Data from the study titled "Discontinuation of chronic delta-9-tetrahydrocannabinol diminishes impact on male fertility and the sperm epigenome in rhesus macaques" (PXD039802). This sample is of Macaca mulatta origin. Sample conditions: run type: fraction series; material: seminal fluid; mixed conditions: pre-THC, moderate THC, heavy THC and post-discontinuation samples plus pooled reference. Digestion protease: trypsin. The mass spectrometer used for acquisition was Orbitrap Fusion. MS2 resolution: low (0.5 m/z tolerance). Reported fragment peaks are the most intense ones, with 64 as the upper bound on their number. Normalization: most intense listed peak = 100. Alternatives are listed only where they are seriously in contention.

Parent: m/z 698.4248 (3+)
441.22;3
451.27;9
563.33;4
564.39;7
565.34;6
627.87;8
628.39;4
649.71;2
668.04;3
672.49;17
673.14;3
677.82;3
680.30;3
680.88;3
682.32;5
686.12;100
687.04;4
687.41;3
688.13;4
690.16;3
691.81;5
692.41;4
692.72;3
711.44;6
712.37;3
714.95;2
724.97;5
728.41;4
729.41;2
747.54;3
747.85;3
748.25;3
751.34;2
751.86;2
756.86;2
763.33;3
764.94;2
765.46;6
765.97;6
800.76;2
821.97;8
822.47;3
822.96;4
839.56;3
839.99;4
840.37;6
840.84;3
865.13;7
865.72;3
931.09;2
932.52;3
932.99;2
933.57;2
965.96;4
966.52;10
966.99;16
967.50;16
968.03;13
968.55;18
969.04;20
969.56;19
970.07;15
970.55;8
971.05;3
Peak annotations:
968.55,y5
451.27,y1
564.39,y2
711.44,y3
712.37,y3 M+1
839.56,y4
Match: (+304.21)-GK(+304.21)SPFEQFLK(+304.21), good
Modified residues: a TMTpro tag on the N-terminus, a TMTpro tag on K2 and a TMTpro tag on K10 | Calculated mass: 2092.2502 Da | Precursor mass error: +1.1 ppm | Intensity explained: 10% | Cleavages seen: 5 of 9 | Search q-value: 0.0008 | Observed mass: 2092.253 Da | Order not shown by the fragments: G1-F5